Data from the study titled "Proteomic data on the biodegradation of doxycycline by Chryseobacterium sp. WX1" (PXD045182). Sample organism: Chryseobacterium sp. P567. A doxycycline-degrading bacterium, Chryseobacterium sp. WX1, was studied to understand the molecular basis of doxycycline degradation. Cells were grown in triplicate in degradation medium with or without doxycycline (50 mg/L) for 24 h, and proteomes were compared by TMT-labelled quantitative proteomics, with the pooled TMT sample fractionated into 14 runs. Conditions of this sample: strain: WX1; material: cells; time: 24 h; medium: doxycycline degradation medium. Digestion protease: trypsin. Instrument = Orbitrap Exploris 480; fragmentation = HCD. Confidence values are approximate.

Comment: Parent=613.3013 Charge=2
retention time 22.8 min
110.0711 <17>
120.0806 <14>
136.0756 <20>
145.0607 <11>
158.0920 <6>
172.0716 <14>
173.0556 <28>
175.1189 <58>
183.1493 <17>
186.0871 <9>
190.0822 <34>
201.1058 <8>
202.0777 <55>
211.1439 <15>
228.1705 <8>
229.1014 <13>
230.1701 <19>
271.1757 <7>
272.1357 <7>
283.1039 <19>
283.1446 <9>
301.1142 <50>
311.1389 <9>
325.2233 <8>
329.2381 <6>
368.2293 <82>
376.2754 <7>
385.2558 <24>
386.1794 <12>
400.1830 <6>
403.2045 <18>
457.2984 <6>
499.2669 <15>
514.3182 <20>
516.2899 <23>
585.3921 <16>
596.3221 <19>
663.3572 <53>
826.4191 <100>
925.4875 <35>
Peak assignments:
ion	m/z
y6	826.4191
y1	175.1189
y5	663.3572
b3	301.1142
y7	925.4875
b2	173.0556
y4	516.2899
imm Y	136.0756
b3-H2O	283.1039
y3	403.2045
y4-NH3	499.2669
imm F	120.0806
y3-NH3	386.1794
a2	145.0607
int. YF	311.1389
int. GQ	186.0871
int. YF-CO	283.1446
y2-NH3	272.1357
b4	400.1830
y1-NH3	158.0920
Putative IDs:
  DGQVYFINNR	0.99
Modifications: none
Chemical formula: C54H80N16O17
Mass error: -0.6 ppm
Explained intensity: 56%
Backbone bonds with an ion: 7 of 9
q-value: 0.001
Order not shown by the fragments: D1-G2